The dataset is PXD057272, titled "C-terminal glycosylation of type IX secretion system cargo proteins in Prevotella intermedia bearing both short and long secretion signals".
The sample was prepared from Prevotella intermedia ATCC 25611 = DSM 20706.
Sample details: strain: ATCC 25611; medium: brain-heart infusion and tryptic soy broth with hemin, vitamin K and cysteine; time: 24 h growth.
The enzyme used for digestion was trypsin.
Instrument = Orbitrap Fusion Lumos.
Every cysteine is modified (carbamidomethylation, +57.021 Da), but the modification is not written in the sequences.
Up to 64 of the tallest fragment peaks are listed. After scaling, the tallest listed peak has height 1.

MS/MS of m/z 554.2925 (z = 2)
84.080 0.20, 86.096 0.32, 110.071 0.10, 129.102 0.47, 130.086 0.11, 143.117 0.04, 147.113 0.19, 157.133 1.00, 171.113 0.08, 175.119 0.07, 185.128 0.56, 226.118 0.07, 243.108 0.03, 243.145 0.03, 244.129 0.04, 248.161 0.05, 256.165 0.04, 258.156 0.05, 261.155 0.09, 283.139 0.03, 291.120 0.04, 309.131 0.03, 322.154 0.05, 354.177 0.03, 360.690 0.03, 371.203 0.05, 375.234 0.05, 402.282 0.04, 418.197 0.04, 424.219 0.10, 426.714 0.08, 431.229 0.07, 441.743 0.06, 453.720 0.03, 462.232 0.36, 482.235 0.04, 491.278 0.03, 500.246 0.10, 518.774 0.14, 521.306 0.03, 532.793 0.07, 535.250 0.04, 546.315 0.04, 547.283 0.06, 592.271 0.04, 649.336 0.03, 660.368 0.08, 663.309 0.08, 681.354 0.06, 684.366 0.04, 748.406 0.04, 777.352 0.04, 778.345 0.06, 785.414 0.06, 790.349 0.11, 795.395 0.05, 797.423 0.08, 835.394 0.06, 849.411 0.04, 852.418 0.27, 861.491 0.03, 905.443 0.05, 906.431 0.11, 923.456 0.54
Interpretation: ALAGNKEYNK - 0.99
Formula: C48H78N14O16
Mass error: -1.4 ppm
Share of listed intensity explained: 72%
Bonds covered: 8 of 9
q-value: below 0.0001
Interpreted peaks: 157.133 a2, 185.128 b2, 923.456 y8, 129.102 y1-H2O, 462.232 y8^2, 86.096 immonium L/I, 852.418 y7, 84.080 immonium K-NH3, 147.113 y1, 518.774 y9^2, 130.086 y1-NH3, 906.431 y8-NH3, 424.219 y3, 261.155 y2, 426.714 y7^2, 835.394 y7-NH3, 681.354 y5, 371.203 internal AGNK, 795.395 y6, 905.443 y8-H2O, 256.165 b3, 535.250 y4-H2O, 684.366 b7, 244.129 y2-NH3, 418.197 y7-NH3^2, 243.108 internal AGN, 453.720 y8-NH3^2, 243.145 y2-H2O